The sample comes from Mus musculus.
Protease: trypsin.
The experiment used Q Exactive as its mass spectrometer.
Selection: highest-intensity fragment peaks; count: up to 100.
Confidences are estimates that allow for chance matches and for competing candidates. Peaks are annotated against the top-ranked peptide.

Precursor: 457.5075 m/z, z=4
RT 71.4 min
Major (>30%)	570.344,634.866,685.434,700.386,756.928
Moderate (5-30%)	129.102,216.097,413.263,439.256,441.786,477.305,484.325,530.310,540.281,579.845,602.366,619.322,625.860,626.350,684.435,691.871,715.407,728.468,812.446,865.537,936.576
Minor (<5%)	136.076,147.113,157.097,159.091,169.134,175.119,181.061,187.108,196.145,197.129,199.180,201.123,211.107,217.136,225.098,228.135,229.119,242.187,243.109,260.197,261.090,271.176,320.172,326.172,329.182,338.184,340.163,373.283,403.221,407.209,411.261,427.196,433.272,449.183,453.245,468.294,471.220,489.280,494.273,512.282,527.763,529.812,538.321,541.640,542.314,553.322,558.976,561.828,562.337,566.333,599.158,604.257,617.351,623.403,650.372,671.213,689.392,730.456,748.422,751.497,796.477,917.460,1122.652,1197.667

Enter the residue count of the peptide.
A total of 15 residues.

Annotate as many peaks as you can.
175.119 y1
484.325 y4
441.786 y7^2+
477.305 y8^2+
570.344 y9^2+
634.866 y10^2+
700.386 y11^2+
756.928 y12^2+
187.108 b2
271.176 y2-17
623.403 y5-17
751.497 y6-17
865.537 y7-17
433.272 y7-17^2+
936.576 y8-17
1122.652 y9-17
561.828 y9-17^2+
625.860 y10-18^2+
626.350 y10-17^2+
691.871 y11-17^2+
748.422 y12-17^2+
812.446 y13-17^2+
169.134 internal PV-28
197.129 internal PV
216.097 internal SQ
261.090 internal ME
329.182 internal SQL
159.091 immonium W

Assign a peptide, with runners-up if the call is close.
VSQLMEWANKRPVIR [very high]

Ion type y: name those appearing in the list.
y1, y4, y7, y8, y9, y10, y11 and y12.